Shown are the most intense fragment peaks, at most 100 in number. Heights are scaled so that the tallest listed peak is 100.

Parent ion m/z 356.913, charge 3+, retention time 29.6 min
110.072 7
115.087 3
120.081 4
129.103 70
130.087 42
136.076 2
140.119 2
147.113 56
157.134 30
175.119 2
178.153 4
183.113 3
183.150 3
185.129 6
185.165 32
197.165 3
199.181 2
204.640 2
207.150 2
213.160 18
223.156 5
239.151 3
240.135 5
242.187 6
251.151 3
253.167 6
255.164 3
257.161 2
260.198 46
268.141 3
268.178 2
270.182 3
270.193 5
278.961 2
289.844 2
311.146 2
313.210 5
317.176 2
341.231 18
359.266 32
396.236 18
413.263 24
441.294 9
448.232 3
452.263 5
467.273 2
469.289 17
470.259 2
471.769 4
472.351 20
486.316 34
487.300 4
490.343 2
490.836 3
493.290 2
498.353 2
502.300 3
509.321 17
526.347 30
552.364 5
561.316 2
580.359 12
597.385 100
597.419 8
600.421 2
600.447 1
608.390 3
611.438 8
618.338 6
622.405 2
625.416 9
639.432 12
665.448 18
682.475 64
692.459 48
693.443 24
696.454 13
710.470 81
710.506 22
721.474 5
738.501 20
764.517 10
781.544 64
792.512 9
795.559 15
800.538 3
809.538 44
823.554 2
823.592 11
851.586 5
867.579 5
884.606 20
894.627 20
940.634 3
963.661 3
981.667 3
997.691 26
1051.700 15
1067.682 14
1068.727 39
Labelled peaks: 129.103 (y1-H2O) | 130.087 (y1-NH3) | 147.113 (y1) | 157.134 (a2) | 185.129 (b2) | 185.165 (int IV-CO) | 213.160 (int IV) | 242.187 (y2-H2O) | 257.161 (int QK) | 260.198 (y2) | 270.193 (int LR) | 341.231 (b3) | 359.266 (y3) | 413.263 (int RQK) | 441.294 (a4) | 452.263 (b4-NH3) | 469.289 (b4) | 472.351 (y4) | 490.836 (y8-NH3^2) | 526.347 (int LRQK) | 580.359 (b5-NH3) | 597.385 (b5) | 600.447 (y5) | 682.475 (a6) | 692.459 (b6-H2O) | 693.443 (b6-NH3) | 710.470 (b6) | 781.544 (a7) | 792.512 (b7-NH3) | 809.538 (b7) | 867.579 (y7-NH3) | 884.606 (y7) | 997.691 (y8) | 1068.727 (precursor)
Rank 1: ALRQKIVIK
Certainty: almost certain
Modified residues: none | Theoretical neutral mass: 1067.7179 Da | Matched intensity: 71% | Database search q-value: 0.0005 | Observed mass: 1067.717 Da

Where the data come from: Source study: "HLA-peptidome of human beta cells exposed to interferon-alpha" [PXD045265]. The biological source of the sample is Homo sapiens. HLA-I immunoprecipitation with W6/32 antibody, peptides eluted in 10% acetic acid, fractionated by RP-HPLC (odd/even pools), analysed on Ultimate 3000 RSLCnano with Fusion Lumos, C18 column, DDA, label-free. Sample details: strain: ECN90 beta-cell line; material: pancreatic beta cells; treatment: interferon-alpha; fraction: even HPLC fractions pool. These peptides were analyzed without prior protease digestion.